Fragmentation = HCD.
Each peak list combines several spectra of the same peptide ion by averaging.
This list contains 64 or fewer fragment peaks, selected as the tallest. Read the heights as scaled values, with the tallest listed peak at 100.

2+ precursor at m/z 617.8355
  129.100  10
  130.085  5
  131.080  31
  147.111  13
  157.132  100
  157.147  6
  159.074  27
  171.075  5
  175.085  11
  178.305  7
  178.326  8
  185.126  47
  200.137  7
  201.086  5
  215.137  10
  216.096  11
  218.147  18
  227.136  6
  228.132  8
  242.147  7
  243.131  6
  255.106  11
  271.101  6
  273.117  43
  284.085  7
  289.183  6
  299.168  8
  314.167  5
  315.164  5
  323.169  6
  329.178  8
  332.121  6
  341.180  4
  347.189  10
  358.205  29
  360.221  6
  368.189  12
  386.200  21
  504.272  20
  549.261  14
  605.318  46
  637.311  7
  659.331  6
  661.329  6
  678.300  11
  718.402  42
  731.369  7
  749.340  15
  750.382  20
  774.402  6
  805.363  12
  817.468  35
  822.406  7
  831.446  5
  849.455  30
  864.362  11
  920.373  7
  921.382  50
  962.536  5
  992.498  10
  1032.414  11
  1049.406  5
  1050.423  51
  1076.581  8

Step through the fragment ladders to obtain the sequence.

The precursor, m/z 617.8355 with charge state 2+, has neutral mass 1233.656 Da.

Starting from water plus a proton (19.018), the y series reads from the C-terminus:
y1 147.111: +128.093 = K
y2 218.147: +71.036 = A
y3 289.183: +71.036 = A
y4 360.221: +71.038 = A
y6 504.272: +144.051 = a gap that fits G + S (order open)
y7 605.318: +101.046 = T
y8 750.382: +145.064 = L/I(+31.99)
y9 849.455: +99.073 = V
y10 962.536: +113.081 = L/I
y? 1076.581: +114.045 = a gap consistent with N, or G + G
What is left from the last y ion to MH+: 158.08 = a gap that fits A + S, or G + T (order open)

b-ion series, N-terminus onward, starting at 1.007 (a proton):
b2 159.074: +158.067 = a gap that fits A + S, or G + T (order open)
b3 216.096: +57.022 = G
b4 273.117: +57.021 = G
b5 386.200: +113.083 = L/I

Reading, N- to C-terminus: <158.067>GGLVL[Dioxidation]T<144.051>AAAK (unresolved stretches are given as masses). Each L may be isoleucine.

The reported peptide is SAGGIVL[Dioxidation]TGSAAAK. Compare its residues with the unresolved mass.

The gap of 158.067 is SA, calculated 158.069.
The gap of 144.051 is GS, calculated 144.053.
Calculated mass 1233.656 Da; observed 1233.656 Da.

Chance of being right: 0.99
Peak annotations: 129.100 is y1-H2O, 130.085 is y1-NH3, 131.080 is a2, 147.111 is y1, 159.074 is b2, 200.137 is y2-H2O, 216.096 is b3, 218.147 is y2, 228.132 is int(GGI), 255.106 is b4-H2O, 273.117 is b4, 289.183 is y3, 299.168 is int(AGGI), 358.205 is a5, 360.221 is y4, 368.189 is b5-H2O, 386.200 is b5, 504.272 is y6, 605.318 is y7, 750.382 is y8, 831.446 is y9-H2O, 849.455 is y9, 962.536 is y10, 1076.581 is y12